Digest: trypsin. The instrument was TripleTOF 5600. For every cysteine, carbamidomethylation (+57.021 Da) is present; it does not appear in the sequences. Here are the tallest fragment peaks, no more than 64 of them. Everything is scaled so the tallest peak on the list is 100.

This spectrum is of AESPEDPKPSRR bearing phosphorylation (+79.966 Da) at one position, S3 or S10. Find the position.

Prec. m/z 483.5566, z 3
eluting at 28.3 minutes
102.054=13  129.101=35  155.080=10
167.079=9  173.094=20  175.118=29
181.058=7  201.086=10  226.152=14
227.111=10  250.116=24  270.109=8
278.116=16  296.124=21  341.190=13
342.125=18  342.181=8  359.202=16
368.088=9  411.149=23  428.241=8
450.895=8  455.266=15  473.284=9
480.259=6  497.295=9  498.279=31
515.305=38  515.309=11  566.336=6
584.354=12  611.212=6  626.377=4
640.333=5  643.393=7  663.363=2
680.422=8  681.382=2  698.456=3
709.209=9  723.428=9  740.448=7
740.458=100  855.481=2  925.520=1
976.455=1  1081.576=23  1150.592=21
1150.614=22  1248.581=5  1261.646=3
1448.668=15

Evidence: y4 at 515.305, b6 at 709.209 and y9 at 1081.576. Fits S3. Does not fit S10. The site is S3, that is, AES[Phospho]PEDPKPSRR.

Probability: 0.99
Identified fragments: 175.12 y1 | 515.31 y4 | 643.39 y5 | 740.45 y6 | 855.48 y7 | 428.24 y7^2+ | 1081.58 y9 | 1248.58 y10 | 201.09 b2 | 368.09 b3 | 709.21 b6 | 497.30 y4-18 | 498.28 y4-17 | 626.38 y5-17 | 723.43 y6-17 | 1150.59 y10-98 | 640.33 y11-98^2+ | 270.11 b3-98 | 173.09 a2 | 450.90 parent-98^3+ | 102.05 imm(E)